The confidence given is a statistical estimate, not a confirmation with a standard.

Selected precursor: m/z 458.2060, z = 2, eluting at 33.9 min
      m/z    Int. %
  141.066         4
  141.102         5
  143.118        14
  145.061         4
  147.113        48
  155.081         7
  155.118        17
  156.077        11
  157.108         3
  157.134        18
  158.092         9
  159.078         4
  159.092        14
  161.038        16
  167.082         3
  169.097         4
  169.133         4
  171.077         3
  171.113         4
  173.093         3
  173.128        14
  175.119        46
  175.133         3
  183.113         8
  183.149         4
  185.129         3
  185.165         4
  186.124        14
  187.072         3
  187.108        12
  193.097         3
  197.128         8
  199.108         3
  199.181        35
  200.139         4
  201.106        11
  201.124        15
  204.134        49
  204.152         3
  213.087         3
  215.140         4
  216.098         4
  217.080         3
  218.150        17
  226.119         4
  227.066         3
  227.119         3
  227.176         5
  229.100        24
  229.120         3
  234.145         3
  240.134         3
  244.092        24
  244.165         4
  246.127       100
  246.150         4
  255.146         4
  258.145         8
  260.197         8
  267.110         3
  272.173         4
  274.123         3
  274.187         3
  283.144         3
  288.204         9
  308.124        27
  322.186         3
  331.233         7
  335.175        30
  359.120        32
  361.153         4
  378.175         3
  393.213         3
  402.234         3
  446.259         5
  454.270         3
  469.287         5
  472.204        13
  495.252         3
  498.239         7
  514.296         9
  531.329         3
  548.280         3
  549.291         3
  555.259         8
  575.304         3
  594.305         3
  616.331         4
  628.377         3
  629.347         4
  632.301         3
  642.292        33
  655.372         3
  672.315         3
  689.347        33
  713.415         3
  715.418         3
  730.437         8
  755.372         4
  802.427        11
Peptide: C[Carbamidomethyl]LSGYMGK
Confidence: firm
Other candidates: none in contention
Molecular formula: C38H62N10O12S2
Calculated monoisotopic mass: 914.3990 Da
Mass error: -1.7 ppm
Matched intensity: 35%
Bonds covered: 7 of 7
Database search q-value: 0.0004
Precursor neutral mass: 914.397 Da
Peak annotations: y1 (147.11), y2-18 (186.12), y2-17 (187.11), y2 (204.13), internal LSG-18 (240.13), a2 (246.13), internal LSG (258.15), b2 (274.12), internal SGY (308.12), y3 (335.18), b3 (361.15), y4 (498.24), y5 (555.26), y6 (642.29), y7 (755.37)

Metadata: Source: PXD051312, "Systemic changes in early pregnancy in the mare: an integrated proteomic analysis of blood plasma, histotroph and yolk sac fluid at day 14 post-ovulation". Taxon: Equus caballus. The protein sample was treated with trypsin for digestion. For these spectra the fragmentation method was HCD.